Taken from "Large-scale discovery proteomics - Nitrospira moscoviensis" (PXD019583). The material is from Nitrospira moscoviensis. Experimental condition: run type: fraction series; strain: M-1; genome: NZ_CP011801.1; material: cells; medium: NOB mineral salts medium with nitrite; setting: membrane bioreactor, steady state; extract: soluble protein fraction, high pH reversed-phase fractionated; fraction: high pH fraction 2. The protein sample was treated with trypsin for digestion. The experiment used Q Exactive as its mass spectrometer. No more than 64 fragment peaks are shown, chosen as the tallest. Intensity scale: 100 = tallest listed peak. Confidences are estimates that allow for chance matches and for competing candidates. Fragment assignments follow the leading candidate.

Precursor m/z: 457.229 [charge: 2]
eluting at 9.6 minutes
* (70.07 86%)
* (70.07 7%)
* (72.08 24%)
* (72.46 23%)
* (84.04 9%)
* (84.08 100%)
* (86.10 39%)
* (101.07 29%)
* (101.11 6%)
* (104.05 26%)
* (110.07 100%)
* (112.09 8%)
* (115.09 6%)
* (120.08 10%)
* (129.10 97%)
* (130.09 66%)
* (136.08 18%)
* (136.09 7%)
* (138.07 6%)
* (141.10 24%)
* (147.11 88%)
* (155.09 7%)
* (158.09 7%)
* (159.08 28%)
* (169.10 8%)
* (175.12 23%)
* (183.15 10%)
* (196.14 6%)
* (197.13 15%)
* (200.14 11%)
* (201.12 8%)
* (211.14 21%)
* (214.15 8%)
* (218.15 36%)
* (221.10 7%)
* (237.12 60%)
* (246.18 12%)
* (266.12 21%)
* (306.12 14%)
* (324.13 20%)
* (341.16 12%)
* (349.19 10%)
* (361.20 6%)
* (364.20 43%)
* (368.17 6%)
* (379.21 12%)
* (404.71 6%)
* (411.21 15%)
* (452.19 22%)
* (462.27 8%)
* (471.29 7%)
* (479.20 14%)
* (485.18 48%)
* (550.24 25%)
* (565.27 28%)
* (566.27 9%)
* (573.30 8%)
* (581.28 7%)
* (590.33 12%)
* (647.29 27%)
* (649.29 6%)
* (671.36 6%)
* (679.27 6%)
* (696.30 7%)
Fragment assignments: 84.08 is imm(K-NH3); 110.07 is imm(H); 129.10 is y1-H2O+; 147.11 is y1+; 130.09 is y1-NH3+; 364.20 is y6++; 86.10 is imm(L/I); 218.15 is y2+; 101.07 is imm(Q); 565.27 is b5+; 159.08 is a2+; 104.05 is imm(M); 452.19 is b4+; 324.13 is b3+; 306.12 is b3-H2O+; 379.21 is int. HQL; 590.33 is y5+; 200.14 is y2-H2O+; 349.19 is y3+; 84.04 is imm(Q-NH3); 573.30 is y5-NH3+; 201.12 is y2-NH3+; 462.27 is y4+; 696.30 is b6+; 101.11 is imm(K)
Best candidate: DAHQLMAK
Match confidence: 0.99
Molecular formula: C38H64N12O12S
Backbone bonds with an ion: 6 of 7
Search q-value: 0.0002
Observed mass: 912.443 Da